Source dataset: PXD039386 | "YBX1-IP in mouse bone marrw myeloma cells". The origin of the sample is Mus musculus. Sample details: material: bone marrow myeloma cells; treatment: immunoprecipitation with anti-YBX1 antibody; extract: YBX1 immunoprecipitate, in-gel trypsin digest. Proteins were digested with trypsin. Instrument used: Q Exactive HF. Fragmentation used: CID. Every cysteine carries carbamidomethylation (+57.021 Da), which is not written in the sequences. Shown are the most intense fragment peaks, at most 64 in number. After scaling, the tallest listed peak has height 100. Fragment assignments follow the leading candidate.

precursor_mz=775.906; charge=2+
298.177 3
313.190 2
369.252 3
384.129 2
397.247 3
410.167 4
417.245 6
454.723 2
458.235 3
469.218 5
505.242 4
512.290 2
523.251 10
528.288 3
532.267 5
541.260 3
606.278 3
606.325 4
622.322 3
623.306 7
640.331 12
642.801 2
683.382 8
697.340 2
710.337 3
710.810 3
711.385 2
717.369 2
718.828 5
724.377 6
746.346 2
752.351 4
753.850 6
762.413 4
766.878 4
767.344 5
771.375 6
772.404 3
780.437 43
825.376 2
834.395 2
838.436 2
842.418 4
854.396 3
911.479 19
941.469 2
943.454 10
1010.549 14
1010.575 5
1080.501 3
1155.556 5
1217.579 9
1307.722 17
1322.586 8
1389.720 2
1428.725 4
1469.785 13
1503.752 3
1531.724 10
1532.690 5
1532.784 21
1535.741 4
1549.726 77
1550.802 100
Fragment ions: 458.235: y4; 683.382: y6 +PK; 780.437: y7 +P; 911.479: y8 +M; 1010.549: y9 +V; 1307.722: y12 +PSL; 711.385: y13++ +N; 541.260: b5; 640.331: b6 +V; 771.375: b7 +M; 762.413: y7-H2O; 410.167: b4-H2O; 523.251: b5-H2O; 622.322: b6-H2O; 623.306: b6-NH3; 1550.802: parent; 298.177: internal PSL; 397.247: internal PSLV; 528.288: internal PSLVM; 606.325: internal PPKPAD
Peptide call: ENPSLVMPPKPADR
Estimated probability: 0.99
Other possibilities: none
Molecular formula: C67H111N19O21S
Monoisotopic mass: 1549.7923 Da
Explained intensity: 49%
Backbone bonds with an ion: 7 of 13
From protein: Protein flightless-1 homolog (Flii, Q9JJ28)
Measured neutral mass: 1549.797 Da